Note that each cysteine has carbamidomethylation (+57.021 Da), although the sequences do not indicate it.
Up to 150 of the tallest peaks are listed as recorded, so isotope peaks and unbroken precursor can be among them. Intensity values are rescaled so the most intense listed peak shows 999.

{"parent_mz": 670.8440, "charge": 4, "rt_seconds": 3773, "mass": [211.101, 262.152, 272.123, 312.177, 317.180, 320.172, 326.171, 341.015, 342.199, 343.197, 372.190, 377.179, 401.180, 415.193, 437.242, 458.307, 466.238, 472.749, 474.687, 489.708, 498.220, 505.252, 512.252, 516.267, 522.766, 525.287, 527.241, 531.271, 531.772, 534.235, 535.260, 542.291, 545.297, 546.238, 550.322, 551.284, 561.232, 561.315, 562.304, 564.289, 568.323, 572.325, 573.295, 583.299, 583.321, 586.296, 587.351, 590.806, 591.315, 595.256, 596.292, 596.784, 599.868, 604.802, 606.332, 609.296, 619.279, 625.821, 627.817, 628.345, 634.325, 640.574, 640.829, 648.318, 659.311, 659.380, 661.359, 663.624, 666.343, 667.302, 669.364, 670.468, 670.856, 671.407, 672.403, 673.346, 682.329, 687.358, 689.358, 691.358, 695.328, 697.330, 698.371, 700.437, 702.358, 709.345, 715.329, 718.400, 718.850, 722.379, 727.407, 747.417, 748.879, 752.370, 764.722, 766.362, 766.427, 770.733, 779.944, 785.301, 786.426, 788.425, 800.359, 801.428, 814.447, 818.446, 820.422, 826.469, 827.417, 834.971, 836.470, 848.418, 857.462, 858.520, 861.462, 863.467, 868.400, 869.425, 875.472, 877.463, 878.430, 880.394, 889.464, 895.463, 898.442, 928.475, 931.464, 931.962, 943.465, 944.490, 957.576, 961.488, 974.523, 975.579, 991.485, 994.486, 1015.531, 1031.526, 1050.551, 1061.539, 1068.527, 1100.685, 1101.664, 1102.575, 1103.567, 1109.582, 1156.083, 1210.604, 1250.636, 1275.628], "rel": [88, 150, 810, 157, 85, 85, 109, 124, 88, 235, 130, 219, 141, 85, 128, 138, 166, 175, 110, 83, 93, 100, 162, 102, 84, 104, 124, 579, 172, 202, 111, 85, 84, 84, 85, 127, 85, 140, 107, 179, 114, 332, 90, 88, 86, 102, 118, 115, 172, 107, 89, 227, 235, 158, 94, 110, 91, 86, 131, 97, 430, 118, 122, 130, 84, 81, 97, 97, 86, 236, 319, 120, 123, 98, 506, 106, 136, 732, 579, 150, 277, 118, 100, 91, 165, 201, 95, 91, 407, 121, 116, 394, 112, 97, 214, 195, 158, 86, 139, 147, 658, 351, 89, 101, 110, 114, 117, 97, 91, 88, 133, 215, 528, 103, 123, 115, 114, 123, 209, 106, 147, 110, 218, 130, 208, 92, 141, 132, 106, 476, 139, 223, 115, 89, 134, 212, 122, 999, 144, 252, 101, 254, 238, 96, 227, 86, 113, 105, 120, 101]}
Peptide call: GVDVPNVSHVIQADFASSAVDFLHR 90%
Mods: none
Molecular formula: C119H182N34O37
Bond coverage: 10 of 24
Residues whose order the peaks leave open: G1-D3, P5-F15, F22-L23, H24-R25
Fragment annotation: y9 = 1031.526, b3 = 272.123, y5 = 687.358, y6 = 786.426, y7 = 857.462, y8 = 944.490, int(PNVSHV) = 634.325, y4 = 572.325, y13-H2O++ = 709.345, y8++ = 472.749, y2 = 312.177, y18-H2O++ = 991.485, int(PNVSH) = 535.260, y9++ = 516.267, y10 = 1102.575, p-H2O++++ = 666.343, y21+++ = 770.733

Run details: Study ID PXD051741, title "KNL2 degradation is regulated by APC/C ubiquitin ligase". This one is from Arabidopsis thaliana. Recorded for this sample: extract: IgG bead affinity purification, in-gel tryptic digest. Protease used: trypsin. Run on maXis.